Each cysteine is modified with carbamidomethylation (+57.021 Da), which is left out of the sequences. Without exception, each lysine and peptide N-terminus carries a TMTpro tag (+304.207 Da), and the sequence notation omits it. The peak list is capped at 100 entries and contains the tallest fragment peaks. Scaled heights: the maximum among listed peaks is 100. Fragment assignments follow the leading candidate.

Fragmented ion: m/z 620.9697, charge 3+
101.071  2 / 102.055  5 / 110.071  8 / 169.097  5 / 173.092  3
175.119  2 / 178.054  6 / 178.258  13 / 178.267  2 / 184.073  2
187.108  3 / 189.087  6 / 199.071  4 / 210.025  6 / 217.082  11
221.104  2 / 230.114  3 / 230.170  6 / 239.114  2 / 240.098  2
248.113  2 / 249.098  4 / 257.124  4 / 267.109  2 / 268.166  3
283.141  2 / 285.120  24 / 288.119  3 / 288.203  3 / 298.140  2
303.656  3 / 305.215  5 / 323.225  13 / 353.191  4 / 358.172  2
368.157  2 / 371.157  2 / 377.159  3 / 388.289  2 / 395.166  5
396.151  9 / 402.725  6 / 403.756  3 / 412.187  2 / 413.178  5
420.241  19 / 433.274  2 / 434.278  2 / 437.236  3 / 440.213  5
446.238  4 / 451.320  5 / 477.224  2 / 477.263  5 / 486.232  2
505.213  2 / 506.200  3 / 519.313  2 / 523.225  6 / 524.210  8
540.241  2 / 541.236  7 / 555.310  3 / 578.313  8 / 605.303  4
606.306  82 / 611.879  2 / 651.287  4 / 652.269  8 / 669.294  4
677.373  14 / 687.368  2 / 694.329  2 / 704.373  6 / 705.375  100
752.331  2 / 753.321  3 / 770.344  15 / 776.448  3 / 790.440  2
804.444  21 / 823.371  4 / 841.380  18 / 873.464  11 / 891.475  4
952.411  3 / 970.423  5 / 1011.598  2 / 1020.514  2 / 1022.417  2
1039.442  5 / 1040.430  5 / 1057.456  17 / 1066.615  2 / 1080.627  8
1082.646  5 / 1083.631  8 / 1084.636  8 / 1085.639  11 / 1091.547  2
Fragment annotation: y2 285.120, y3 413.178, y4 541.236, y5 669.294, y6 770.344, y7 841.380, y8 970.423, y9 1057.456, b1 420.241, b2 477.263, b3 606.306, b4 705.375, b5 804.444, b6 891.475, b7 1020.514, b8 1091.547, y2-H2O 267.109, y3-H2O 395.166, y3-NH3 396.151, y4-H2O 523.225, y4-NH3 524.210, y5-H2O 651.287, y5-NH3 652.269, y6-H2O 752.331, y6-NH3 753.321, y6-NH3^2 377.159, y7-H2O 823.371, y7-H2O^2 412.187, y8-H2O 952.411, y9-H2O 1039.442, y9-NH3 1040.430, b4-H2O 687.368, b6-H2O 873.464, a3 578.313, a5 776.448, int. VS-H2O 169.097, int. AT 173.092, int. VS 187.108, int. SE-CO 189.087, int. SE-H2O 199.071, int. SE 217.082, int. TQ 230.114, int. QQ 257.124, int. SEA 288.119, int. TQQ 358.172, int. TQQQ 486.232, imm(Q) 101.071, imm(E) 102.055, imm(H) 110.071, tag ion 305.215
Sequences that fit: {"DGEVVSEATQQQHE": 0.99}
Modifications: only the fixed ones | Precursor error: +2.7 ppm | Explained intensity: 71% | Backbone bonds with an ion: 12 of 13 | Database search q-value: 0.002 | Taxon: Mus musculus | Precursor neutral mass: 1859.887 Da | Specificity: one end was not made by the enzyme | Order not shown by the fragments: H13-E14

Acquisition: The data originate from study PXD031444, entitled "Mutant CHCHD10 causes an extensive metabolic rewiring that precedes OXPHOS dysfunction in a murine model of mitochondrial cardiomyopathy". The sample material stems from Mus musculus. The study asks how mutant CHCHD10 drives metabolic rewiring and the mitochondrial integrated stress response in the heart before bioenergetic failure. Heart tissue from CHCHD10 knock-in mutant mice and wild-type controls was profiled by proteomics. The sample: material: heart. Proteolysis: trypsin. Measured on Orbitrap Fusion Lumos (HCD).